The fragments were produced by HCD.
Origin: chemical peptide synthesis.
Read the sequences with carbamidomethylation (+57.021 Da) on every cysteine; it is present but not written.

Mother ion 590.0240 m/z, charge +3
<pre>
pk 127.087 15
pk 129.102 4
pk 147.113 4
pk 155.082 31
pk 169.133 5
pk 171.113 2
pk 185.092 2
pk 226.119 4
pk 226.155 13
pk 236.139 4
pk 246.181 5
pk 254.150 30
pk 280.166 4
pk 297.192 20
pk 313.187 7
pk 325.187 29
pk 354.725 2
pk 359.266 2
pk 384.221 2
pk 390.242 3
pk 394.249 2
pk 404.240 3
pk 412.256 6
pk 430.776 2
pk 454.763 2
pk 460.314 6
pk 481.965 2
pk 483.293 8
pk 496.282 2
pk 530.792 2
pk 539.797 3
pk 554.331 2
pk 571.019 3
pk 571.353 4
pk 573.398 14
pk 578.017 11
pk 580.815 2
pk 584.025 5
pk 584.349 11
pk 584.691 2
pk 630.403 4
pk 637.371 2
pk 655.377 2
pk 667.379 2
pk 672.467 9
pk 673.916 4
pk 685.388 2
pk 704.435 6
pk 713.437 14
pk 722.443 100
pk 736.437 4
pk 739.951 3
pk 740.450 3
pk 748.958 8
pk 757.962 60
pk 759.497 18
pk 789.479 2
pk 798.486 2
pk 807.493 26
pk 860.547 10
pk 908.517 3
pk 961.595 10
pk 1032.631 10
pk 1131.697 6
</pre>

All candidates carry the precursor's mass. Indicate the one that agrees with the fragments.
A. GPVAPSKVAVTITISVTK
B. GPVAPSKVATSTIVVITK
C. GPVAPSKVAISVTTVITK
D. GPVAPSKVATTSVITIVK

Option D.

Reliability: 99%
Assignments:
| m/z | ion |
|---|---|
| 127.09 | a2 |
| 129.10 | y1-H2O |
| 147.11 | y1 |
| 155.08 | b2 |
| 171.11 | internal VA |
| 185.09 | internal PS |
| 226.16 | a3 |
| 236.14 | b3-H2O |
| 246.18 | y2 |
| 254.15 | b3 |
| 297.19 | a4 |
| 313.19 | internal PSK |
| 325.19 | b4 |
| 359.27 | y3 |
| 384.22 | internal APSK |
| 404.24 | b9 2+ |
| 412.26 | internal PSKV |
| 430.78 | y8 2+ |
| 454.76 | b10 2+ |
| 460.31 | y4 |
| 483.29 | internal PSKVA |
| 496.28 | b11-H2O 2+ |
| 539.80 | b12-H2O 2+ |
| 571.02 | y17 3+ |
| 571.35 | y17 3+ 13C |
| 573.40 | y5 |
| 584.03 | precursor-H2O 3+ |
| 584.35 | precursor-NH3 3+ |
| 630.40 | y12 2+ |
| 637.37 | b7 |
| 672.47 | y6 |
| 673.92 | y13 2+ |
| 713.44 | y14-H2O 2+ |
| 722.44 | y14 2+ |
| 736.44 | b8 |
| 748.96 | y15-H2O 2+ |
| 757.96 | y15 2+ |
| 759.50 | y7 |
| 798.49 | y16-H2O 2+ |
| 807.49 | y16 2+ |
| 860.55 | y8 |
| 908.52 | b10 |
| 961.60 | y9 |
| 1032.63 | y10 |
| 1131.70 | y11 |